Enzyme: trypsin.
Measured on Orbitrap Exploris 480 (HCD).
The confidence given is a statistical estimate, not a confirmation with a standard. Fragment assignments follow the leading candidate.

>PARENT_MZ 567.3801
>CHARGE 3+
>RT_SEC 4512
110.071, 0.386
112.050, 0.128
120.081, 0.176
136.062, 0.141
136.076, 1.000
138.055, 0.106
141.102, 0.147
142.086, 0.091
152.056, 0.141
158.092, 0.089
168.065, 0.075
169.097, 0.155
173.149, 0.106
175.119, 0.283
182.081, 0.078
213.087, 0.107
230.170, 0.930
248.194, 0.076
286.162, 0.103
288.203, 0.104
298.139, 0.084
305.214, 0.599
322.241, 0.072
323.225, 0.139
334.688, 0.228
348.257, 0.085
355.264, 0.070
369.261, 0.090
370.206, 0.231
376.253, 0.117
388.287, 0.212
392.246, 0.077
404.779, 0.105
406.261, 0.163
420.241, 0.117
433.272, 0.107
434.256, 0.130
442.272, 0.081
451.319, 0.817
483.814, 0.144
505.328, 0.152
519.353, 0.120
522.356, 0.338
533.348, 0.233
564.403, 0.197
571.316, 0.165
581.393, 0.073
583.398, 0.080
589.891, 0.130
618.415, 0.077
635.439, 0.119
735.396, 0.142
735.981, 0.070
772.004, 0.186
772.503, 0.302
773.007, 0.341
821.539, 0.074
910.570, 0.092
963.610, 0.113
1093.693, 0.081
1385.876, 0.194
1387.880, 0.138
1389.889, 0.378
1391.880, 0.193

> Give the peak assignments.
451.319: y1 | 522.356: y2 | 635.439: y3 | 821.539: y5 | 963.610: y7 | 369.261: b1++ | 404.779: b2++ | 483.814: b4++ | 533.348: b5++ | 589.891: b6++ | 505.328: y2-NH3 | 618.415: y3-NH3 | 305.214: cleaved tag

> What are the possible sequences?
{"(tmtpro)-K(tmtpro)AASVIAK(tmtpro)": "99%"}

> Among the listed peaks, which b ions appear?
b1, b2, b4, b5 and b6.

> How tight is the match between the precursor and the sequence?
Referenced to the computed m/z of 567.3799, the error is +0.4 ppm.